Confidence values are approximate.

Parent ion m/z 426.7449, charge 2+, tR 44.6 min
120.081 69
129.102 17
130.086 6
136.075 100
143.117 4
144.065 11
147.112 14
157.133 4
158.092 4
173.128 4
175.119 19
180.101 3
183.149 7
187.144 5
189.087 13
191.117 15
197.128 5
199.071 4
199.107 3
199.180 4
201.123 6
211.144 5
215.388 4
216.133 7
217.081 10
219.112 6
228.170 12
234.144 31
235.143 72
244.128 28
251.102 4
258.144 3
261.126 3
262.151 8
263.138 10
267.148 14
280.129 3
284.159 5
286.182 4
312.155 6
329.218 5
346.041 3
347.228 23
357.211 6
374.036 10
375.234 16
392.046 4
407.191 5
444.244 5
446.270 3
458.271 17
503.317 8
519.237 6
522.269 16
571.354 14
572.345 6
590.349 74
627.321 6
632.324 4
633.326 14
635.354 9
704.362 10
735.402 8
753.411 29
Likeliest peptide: VYSGVLSK
Certainty: 99%
Precursor error: -0.0 ppm
Explained intensity: 54%
Bond coverage: 7 of 7
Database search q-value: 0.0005
Order not fixed by the main ion series: none
Annotation: [(129.102, "y1-H2O"), (130.086, "y1-NH3"), (136.075, "immonium Y"), (147.112, "y1"), (173.128, "LS-CO internal"), (201.123, "LS internal"), (216.133, "y2-H2O"), (234.144, "y2"), (235.143, "a2"), (244.128, "SGV internal"), (251.102, "YS internal"), (263.138, "b2"), (329.218, "y3-H2O"), (347.228, "y3"), (357.211, "SGVL internal"), (407.191, "b4"), (503.317, "y5"), (590.349, "y6"), (735.402, "y7-H2O"), (753.411, "y7")]

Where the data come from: The proteins were cleaved with trypsin. Recorded on Q Exactive HF.